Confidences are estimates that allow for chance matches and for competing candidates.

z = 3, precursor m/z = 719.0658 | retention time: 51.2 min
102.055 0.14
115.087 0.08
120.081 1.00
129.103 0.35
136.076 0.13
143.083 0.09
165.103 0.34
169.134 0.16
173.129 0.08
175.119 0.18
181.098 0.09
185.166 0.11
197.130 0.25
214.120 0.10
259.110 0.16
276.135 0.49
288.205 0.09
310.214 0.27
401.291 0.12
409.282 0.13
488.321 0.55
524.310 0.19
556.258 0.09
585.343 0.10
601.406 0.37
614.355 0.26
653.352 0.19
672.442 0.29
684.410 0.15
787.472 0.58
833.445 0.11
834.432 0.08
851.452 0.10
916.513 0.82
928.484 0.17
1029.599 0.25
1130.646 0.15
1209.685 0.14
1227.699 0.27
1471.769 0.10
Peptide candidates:
#1 FQPVLVDEPTIEDAISILR (confidence 99%)
Mods: none | Molecular formula: C98H159N23O31 | Precursor error: +8.5 ppm | Intensity explained: 81% | Cleavages seen: 14 of 18 | Protein: Chaperone protein ClpB (clpB, Q72AW6) | Location: 338-356 | Taxon: Nitratidesulfovibrio vulgaris | Observed mass: 2154.176 Da | Order not fixed by the main ion series: F1-Q2, P3-L5, D7-E8
Annotated peaks:
102.055  imm(E)
120.081  imm(F)
169.134  internal PV-CO
175.119  y1
197.130  internal PV
259.110  b2-NH3
276.135  b2
288.205  y2
310.214  internal PVL
401.291  y3
409.282  internal PVLV
488.321  y4
524.310  internal PVLVD
585.343  b5
601.406  y5
614.355  y11++
653.352  internal PVLVDE
672.442  y6
684.410  b6
787.472  y7
916.513  y8
928.484  b8
1029.599  y9
1130.646  y10
1209.685  y11-H2O
1227.699  y11
1471.769  y13

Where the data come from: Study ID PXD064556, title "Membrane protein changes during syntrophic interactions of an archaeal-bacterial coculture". Organisms in this study: Nitratidesulfovibrio vulgaris str. Hildenborough and Methanococcus maripaludis S2. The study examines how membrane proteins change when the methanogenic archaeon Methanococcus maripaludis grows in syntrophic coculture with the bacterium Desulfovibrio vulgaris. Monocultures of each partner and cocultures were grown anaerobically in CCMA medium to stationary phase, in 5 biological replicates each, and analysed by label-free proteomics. Experimental condition: material: whole cells; medium: CCMA medium, anaerobic, 37 °C; time: stationary phase. Cleaved with trypsin. Which instrument and fragmentation? Orbitrap Exploris 480 and HCD.